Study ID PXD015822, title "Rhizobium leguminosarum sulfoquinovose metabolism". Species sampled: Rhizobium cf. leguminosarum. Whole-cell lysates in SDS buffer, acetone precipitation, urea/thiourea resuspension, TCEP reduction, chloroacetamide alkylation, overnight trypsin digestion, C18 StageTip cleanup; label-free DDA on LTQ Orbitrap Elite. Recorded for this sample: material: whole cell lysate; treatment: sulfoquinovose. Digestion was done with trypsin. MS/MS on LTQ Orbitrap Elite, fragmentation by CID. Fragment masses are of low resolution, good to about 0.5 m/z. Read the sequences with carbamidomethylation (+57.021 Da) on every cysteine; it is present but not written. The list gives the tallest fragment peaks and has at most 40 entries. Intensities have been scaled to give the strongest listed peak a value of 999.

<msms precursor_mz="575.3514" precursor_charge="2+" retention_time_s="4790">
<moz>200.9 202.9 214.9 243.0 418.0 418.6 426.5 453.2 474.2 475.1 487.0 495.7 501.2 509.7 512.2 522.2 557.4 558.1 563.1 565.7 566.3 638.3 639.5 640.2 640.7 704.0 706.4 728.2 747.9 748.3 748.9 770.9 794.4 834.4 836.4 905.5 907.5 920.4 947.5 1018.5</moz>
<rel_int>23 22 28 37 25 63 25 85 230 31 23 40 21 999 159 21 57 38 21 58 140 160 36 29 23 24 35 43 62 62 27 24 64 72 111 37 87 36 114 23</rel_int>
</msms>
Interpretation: LEIRPPQLAL
Posterior probability: 50%
Runners-up: IEIRPPQLAL (confidence 50%)
Peak labels for the first candidate:
m/z 509.7: b9 2+ or y9-H2O 2+
m/z 474.2: b8 2+
m/z 638.3: y6
m/z 512.2: b4
m/z 566.3: precursor-H2O 2+
m/z 947.5: b8
m/z 907.5: y8
m/z 834.4: b7
m/z 794.4: y7
m/z 243.0: b2
m/z 639.5: y6 isotope
m/z 706.4: b6
m/z 202.9: y2